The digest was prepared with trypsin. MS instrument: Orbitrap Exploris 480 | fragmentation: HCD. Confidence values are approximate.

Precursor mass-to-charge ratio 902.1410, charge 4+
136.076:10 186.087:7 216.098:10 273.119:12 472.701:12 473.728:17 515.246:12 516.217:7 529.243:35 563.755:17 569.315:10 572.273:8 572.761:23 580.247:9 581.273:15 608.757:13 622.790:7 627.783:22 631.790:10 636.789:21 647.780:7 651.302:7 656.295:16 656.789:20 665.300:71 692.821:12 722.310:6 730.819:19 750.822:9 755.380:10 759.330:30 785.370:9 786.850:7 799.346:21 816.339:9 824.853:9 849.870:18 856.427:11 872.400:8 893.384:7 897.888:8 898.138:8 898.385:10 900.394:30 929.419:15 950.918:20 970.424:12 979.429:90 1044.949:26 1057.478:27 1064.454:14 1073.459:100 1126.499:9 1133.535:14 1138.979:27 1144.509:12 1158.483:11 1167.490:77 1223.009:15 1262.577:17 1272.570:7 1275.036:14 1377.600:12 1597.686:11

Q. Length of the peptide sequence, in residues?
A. Residue count: 34.

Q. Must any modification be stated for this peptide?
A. No, there is none to report.

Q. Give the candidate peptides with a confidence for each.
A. LPGHHDQSGQSQGMGMGTTTGYDEGGYTGERHEK
Estimated confidence: 0.99

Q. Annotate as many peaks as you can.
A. immonium Y 136.076, int GQ 186.087, int QS 216.098, int QSG 273.119, b10++ 529.243, b11-H2O++ 563.755, y4 569.315, b11++ 572.761, y11-H2O++ 622.790, b12-H2O++ 627.783, y11++ 631.790, b12++ 636.789, b13-H2O++ 656.295, b13-NH3++ 656.789, b13++ 665.300, b14-NH3++ 722.310, b14++ 730.819, b15-NH3++ 750.822, y6 755.380, b15++ 759.330, b7 785.370, y14++ 799.346, b16-NH3++ 816.339, b16++ 824.853, y15++ 849.870, y7 856.427, b8 872.400, parent-NH3++++ 897.888, parent-NH3++++ isotope 898.138, parent-NH3++++ 2nd isotope 898.385, y16++ 900.394, b9 929.419, y17++ 950.918, y18-H2O++ 970.424, y18++ 979.429, y19++ 1044.949, b10 1057.478, y20-H2O++ 1064.454, y20++ 1073.459, b11-H2O 1126.499, y10 1133.535, y21++ 1138.979, b11 1144.509, y22-H2O++ 1158.483, y22++ 1167.490, y23-NH3++ 1223.009, y11 1262.577, b12 1272.570, y24++ 1275.036, y12 1377.600, y14 1597.686

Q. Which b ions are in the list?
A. b7, b8, b9, b10, b11, b12, b13, b14, b15 and b16.

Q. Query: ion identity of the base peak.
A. The peak at m/z 1073.459 is y20++: the last 20 residues (GMGTTTGYDEGGYTGERHEK), charge 2+.